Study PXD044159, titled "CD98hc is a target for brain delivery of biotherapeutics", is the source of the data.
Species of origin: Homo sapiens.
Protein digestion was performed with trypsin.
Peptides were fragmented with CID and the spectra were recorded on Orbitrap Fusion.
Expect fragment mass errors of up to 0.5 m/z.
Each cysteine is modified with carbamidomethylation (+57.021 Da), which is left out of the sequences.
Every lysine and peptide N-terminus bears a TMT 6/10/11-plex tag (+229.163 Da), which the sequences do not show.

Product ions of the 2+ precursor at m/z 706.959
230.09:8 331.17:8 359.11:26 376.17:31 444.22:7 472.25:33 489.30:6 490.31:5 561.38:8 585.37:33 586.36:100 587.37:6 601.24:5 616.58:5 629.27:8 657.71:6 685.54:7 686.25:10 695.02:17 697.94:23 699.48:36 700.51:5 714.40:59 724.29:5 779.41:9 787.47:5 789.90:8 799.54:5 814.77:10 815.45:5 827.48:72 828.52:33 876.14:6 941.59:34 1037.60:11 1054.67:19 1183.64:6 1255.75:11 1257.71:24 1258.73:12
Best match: EIIELPLK
Posterior probability: 99%
Modified residues: only the fixed ones
Molecular formula: C61[13C]8H119N11[15N]2O17
Calculated monoisotopic mass: 1411.9056 Da
Matched intensity: 75%
Bond coverage: 7 of 7
From protein: ATPase family gene 2 protein homolog A (AFG2A, Q8NB90)
Location: 367-374
Protein's organism: Homo sapiens
Residues whose order the peaks leave open: none
Annotated peaks: 331.17 [a1]; 359.11 [b1]; 376.17 [y1]; 444.22 [a2]; 472.25 [b2]; 489.30 [y2]; 585.37 [b3]; 586.36 [y3]; 587.37 [y3 isotope]; 697.94 [p-H2O 2+]; 699.48 [y4]; 700.51 [y4 isotope]; 714.40 [b4]; 799.54 [a5]; 827.48 [b5]; 828.52 [y5]; 941.59 [y6]; 1037.60 [b7]; 1054.67 [y7]